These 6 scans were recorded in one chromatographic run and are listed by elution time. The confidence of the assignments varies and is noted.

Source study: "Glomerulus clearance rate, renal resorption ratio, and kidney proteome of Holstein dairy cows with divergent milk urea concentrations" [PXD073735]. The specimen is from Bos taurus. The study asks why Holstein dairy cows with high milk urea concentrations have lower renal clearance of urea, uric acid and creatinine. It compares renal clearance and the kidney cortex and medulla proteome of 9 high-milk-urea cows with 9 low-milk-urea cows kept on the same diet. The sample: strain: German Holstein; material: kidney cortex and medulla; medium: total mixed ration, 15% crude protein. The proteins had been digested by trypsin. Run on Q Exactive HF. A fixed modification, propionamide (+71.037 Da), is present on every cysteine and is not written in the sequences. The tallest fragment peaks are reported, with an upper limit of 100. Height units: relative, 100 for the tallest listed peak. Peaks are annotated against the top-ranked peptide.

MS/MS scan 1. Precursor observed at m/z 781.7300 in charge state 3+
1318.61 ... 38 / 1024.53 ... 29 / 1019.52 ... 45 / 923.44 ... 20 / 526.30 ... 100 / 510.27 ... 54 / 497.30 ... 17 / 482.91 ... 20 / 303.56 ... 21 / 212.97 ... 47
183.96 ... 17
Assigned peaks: 497.30: b5, 510.27: y11^2+, 526.30: y5, 923.44: y19^2+, 1019.52: y11, 1024.53: b10, 1318.61: y14
Peptide call: KSLPAPSSQQPDSPGGGPQPPGQK at M+1, probability 0.60

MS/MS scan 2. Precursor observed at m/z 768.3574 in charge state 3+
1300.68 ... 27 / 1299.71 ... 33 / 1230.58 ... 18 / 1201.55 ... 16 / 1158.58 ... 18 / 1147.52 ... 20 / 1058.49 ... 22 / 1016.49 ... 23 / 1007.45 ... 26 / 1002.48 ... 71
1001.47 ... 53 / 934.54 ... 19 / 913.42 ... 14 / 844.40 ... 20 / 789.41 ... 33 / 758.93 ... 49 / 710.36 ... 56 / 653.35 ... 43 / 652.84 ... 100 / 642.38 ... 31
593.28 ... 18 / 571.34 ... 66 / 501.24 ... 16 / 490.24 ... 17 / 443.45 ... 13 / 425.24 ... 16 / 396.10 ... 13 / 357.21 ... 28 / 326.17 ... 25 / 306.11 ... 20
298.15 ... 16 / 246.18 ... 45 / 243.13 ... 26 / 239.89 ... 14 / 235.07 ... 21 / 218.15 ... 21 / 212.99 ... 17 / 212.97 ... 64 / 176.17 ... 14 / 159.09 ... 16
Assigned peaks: 159.09: W immonium, 246.18: y2, 298.15: b2-NH3, 326.17: int PVE, 357.21: y3-H2O, 425.24: int PVEV, 571.34: y5, 642.38: y6, 789.41: y7, 844.40: b8, 1007.45: b9, 1147.52: y10, 1230.58: y11-CH4SO
Peptide call: WKTANDAGYFDNEM[+15.9949]APVEVK at M+2, probability 0.90

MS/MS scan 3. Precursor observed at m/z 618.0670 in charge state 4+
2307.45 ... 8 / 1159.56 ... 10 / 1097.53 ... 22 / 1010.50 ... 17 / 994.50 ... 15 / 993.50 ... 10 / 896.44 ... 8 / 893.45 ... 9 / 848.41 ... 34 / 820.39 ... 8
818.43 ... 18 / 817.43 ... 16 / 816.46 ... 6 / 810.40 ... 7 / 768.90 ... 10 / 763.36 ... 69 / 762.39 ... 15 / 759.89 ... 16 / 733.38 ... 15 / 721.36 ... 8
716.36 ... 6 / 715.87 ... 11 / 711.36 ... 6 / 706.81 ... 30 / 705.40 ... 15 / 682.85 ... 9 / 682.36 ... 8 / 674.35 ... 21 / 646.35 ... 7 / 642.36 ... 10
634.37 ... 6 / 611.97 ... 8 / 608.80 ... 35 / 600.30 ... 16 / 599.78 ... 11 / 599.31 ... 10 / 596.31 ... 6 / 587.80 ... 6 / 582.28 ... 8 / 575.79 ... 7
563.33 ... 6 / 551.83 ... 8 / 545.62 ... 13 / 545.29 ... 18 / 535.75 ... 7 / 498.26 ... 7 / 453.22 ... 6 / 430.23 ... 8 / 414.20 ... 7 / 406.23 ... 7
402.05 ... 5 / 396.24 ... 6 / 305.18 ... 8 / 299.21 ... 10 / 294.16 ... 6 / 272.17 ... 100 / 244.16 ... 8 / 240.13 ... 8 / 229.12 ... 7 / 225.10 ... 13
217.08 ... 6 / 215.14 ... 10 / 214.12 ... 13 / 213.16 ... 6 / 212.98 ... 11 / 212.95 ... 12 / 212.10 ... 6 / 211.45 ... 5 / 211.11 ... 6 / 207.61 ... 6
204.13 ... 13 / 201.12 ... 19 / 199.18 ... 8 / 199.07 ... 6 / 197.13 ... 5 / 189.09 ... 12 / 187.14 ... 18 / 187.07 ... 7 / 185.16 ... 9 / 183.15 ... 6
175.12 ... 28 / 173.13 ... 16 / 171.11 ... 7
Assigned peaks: 171.11: b2, 175.12: y1, 272.17: y2, 563.33: b6, 634.37: b7, 682.36: b14^2+, 705.40: b8, 716.36: y12^2+, 733.38: b21^3+, 994.50: y18-H2O^2+
Peptide call: GIVGHVAAFGEPLN[+0.9840]IKDAYEDPR, probability 0.60; GIVGHVAAFGEPLNIKDAYEDPR at M+1, probability 0.05

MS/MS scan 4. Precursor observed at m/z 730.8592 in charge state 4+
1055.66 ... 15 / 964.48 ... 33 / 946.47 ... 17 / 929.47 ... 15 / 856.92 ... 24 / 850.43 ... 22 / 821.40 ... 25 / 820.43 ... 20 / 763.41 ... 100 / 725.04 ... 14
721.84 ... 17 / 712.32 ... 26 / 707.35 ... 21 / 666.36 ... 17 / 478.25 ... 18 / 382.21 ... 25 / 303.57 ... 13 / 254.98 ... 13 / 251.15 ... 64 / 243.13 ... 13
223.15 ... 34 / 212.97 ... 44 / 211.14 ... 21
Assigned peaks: 211.14: int LP, 223.15: a2, 243.13: int LE, 251.15: b2, 382.21: y7^2+, 666.36: y6, 763.41: y7, 821.40: b15^2+, 850.43: y8, 856.92: b16^2+, 946.47: y9-H2O, 964.48: y9
Peptide call: HLPSSDSM[+15.9949]SLKVDVEALENSPGATYVR at M+2, probability 0.85

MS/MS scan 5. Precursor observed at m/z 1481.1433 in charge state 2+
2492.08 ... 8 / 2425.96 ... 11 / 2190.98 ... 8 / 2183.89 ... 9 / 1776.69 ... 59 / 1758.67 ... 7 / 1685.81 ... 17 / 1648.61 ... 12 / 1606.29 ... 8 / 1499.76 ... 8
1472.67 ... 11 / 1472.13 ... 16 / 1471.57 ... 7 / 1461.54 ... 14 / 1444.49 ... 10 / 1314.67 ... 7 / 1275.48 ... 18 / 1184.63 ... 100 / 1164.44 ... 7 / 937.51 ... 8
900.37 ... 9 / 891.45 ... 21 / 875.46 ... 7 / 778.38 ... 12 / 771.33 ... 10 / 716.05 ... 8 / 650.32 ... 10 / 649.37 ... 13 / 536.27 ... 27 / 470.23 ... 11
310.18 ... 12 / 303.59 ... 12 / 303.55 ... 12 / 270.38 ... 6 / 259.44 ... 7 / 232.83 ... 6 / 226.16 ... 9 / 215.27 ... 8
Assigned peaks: 226.16: b2, 310.18: y2, 470.23: b4, 536.27: y4, 649.37: int PPVIQN, 650.32: y5, 771.33: b6, 778.38: y6, 891.45: y7, 900.37: b7, 1184.63: y10, 1275.48: b10, 1461.54: b12, 1472.13: prec-NH3^2+, 1499.76: y12, 1685.81: y14, 1758.67: b14-H2O, 1776.69: b14
Peptide call: KPEDWDEEMDGEWEPPVIQNPEYK at M+1, probability 0.90

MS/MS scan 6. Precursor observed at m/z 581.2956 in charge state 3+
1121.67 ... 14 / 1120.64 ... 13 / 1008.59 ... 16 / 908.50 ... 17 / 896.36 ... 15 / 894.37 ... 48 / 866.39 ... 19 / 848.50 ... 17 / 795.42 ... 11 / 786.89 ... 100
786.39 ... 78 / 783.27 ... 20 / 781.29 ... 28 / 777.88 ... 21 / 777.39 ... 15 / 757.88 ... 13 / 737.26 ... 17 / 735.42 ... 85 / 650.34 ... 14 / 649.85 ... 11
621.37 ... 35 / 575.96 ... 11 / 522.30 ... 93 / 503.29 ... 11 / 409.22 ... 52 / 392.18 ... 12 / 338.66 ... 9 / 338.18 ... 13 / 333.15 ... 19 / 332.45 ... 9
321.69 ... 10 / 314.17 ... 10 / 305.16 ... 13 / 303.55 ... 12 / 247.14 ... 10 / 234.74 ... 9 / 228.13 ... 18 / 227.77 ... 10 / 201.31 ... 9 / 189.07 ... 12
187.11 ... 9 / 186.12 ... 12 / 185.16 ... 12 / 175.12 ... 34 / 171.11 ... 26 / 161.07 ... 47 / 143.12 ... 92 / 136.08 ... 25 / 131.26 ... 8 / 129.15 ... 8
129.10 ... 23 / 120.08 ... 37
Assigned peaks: 136.08: Y immonium, 143.12: a2, 171.11: b2, 175.12: y1, 228.13: b3, 338.18: y2, 409.22: y3, 522.30: y4, 621.37: y5, 735.42: y6, 757.88: y13^2+, 777.39: y14-H2O^2+, 777.88: y14-NH3^2+, 781.29: b8, 786.39: y14^2+, 786.89: y14^2+ isotope, 848.50: y7, 866.39: a9, 894.37: b9
Peptide call: GLGTDEDAIINVLAYR with a sodium ion in place of a proton (+21.982 Da) (unlocalised), probability 0.90